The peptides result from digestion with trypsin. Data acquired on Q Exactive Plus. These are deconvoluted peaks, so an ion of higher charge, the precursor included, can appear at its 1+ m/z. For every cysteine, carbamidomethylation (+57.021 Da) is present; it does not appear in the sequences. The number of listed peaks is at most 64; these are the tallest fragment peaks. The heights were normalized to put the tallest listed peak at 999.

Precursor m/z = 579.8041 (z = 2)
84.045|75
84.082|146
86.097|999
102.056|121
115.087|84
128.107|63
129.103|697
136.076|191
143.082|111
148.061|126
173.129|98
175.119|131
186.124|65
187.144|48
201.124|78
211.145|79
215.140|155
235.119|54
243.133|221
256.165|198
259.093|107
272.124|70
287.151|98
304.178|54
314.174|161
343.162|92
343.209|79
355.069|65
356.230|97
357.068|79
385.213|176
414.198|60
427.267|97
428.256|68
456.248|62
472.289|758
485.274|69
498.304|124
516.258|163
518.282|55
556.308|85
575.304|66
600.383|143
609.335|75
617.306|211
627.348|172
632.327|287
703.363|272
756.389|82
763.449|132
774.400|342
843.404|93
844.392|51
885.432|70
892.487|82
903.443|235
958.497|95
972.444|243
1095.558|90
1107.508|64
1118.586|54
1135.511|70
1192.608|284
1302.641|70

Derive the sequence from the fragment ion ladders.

The precursor at m/z 579.8041, charge 2+, has a neutral mass of 1157.594 Da.

y ladder from the C-terminus, baseline water + proton = 19.018:
y1 148.061: +129.043 = E
y 518.282: +370.221 = a gap, left open
y 575.304: +57.022 = G
y 632.327: +57.023 = G
y 703.363: +71.036 = A
y 774.400: +71.037 = A
y 903.443: +129.043 = E
Step from the final y ion to the whole peptide (MH+): 255.16 = a mass that would fit R + V

b ions: N-terminus first, starting mass one proton (1.007):
b2 143.082: +142.075 = tentatively A + A
b3 256.165: +113.083 = L/I
b4 385.213: +129.048 = E
b5 456.248: +71.035 = A

So far the sequence reads {142.075}LEAAGG{370.221}E, with masses in place of the unread parts. Leu and Ile weigh the same, so both are written L.

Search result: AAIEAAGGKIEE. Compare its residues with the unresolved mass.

The gap of 142.075 is AA, calculated 142.074.
The gap of 370.221 is KIE, calculated 370.222.
Its calculated mass is 1157.593 Da, and the precursor gives 1157.594.

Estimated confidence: confident
Peaks accounted for:
- 86.097: imm L/I
- 774.400: y8
- 632.327: y6
- 703.363: y7
- 903.443: y9
- 256.165: b3
- 385.213: b4
- 314.174: internal AIE
- 84.082: imm K-NH3
- 148.061: y1
- 102.056: imm E
- 143.082: b2
- 259.093: y2-H2O
- 356.230: internal GGKI
- 115.087: a2
- 756.389: y8-H2O
- 84.045: imm E-H2O
- 885.432: y9-H2O
- 272.124: internal EAA
- 575.304: y5
- 456.248: b5
- 518.282: y4